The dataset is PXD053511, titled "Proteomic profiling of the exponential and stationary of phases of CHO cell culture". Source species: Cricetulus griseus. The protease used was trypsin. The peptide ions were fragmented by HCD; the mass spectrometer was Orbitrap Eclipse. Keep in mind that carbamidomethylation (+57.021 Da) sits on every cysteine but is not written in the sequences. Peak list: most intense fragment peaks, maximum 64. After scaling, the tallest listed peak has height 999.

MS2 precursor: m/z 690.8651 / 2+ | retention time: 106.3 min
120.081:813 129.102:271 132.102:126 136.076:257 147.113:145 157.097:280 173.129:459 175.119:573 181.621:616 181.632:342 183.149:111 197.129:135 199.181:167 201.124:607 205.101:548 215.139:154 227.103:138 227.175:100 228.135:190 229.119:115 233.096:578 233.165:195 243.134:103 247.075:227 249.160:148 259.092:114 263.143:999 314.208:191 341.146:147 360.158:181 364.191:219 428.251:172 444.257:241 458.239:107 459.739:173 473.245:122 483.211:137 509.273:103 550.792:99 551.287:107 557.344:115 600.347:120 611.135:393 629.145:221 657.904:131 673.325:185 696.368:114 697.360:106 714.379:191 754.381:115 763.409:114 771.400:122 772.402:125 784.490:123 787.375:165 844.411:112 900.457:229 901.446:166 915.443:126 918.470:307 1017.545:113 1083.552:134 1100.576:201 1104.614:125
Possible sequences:
  SLINSQAGFVTMI [high, 99%]
Modifications: none
Formula: C61H101N15O19S
Monoisotopic mass: 1379.7119 Da
Precursor mass error: +2.7 ppm
Intensity explained: 36%
Cleavages seen: 9 of 12
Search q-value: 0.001
Measured neutral mass: 1379.716 Da
Specificity: one end was not made by the enzyme
Stretches of unproven order: S1-L2, S5-A7
Assignments:
mz,ion
120.081,Imm-F
132.102,y1
173.129,a2
201.124,b2
263.143,y2
314.208,b3
364.191,y3
428.251,b4
696.368,b7-H2O
714.379,b7
754.381,b8-NH3
771.400,b8
900.457,b9-H2O
901.446,b9-NH3
918.470,b9
1017.545,b10
1100.576,b11-H2O